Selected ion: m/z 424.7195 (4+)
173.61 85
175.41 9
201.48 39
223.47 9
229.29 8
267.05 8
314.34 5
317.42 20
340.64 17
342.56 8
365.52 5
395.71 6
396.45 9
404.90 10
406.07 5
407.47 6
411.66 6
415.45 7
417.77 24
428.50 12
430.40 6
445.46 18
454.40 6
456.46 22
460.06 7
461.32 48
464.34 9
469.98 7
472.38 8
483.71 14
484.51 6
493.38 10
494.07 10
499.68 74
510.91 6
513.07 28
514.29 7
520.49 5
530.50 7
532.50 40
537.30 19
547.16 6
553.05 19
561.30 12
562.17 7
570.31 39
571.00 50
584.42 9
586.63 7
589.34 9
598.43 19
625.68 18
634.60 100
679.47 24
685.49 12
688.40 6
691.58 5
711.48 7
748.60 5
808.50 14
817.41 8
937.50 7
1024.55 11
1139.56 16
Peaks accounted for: 175.41: y1, 201.48: b2, 223.47: y4^2, 229.29: y2-NH3, 267.05: y5^2, 317.42: y3, 340.64: y6^2, 342.56: y9^3, 404.90: y7^2, 428.50: y4-NH3, 445.46: y4, 461.32: y12^3, 499.68: y13^3, 513.07: y9^2, 532.50: y5, 537.30: y14^3, 570.31: y10^2, 634.60: y11^2, 679.47: y6, 748.60: y13^2, 808.50: y7, 937.50: y8, 1024.55: y9, 1139.56: y10
Proposed sequence: SLDIKDSEEFSKAAR (near certain)
Modifications: none
Molecular formula: C72H118N20O27
Error: +0.8 ppm
From protein: FSD1-like protein isoform X1 (FSD1L, A0A6J0U8K2)
Protein positions: 104-118
Protein's organism: Pogona vitticeps
Observed mass: 1694.849 Da

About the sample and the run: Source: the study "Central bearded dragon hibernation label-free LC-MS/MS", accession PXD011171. The sample was sourced from Pogona vitticeps. The study profiles transcriptome and proteome changes across the hibernation season in a reptile, the central bearded dragon. Brain, heart and skeletal muscle were taken from three male animals per time point; proteomics compared late hibernation with 2 months post-arousal using label-free quantification. The enzyme used for digestion was trypsin. Recorded on Orbitrap Fusion Lumos. The fragment scans are low resolution (about ±0.5 m/z).